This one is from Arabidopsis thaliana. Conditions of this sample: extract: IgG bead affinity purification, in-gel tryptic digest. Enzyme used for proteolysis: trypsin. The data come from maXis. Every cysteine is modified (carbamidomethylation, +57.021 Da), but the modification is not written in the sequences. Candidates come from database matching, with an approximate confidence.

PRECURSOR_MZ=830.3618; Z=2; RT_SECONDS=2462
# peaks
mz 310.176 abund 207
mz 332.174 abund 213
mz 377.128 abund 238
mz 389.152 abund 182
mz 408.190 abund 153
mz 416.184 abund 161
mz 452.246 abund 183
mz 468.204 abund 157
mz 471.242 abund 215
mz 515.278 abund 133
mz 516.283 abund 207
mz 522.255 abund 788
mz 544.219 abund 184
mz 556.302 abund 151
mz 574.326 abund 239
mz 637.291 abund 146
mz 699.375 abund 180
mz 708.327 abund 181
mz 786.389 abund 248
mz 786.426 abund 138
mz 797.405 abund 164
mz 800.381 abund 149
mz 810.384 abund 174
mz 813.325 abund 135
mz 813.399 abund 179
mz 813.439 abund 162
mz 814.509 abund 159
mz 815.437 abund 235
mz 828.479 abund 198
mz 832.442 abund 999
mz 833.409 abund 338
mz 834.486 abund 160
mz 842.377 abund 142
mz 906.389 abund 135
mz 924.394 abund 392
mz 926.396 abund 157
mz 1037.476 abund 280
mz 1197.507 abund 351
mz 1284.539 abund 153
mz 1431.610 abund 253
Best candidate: EVFSCLDTADPDYK
Est. probability: 99%
Runners-up: none
Chemical formula: C72H106N16O27S
Monoisotopic mass: 1658.7134 Da
Share of listed intensity explained: 28%
Cleavages seen: 7 of 13
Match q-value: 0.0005
Neutral mass: 1658.709 Da
Order not fixed by the main ion series: E1-V2, D7-D10, P11-D12, Y13-K14
Labelled peaks: 310.18 = y2, 522.26 = y4, 924.39 = y8, 1037.48 = y9, 1197.51 = y10, 1284.54 = y11, 1431.61 = y12, 906.39 = y8-H2O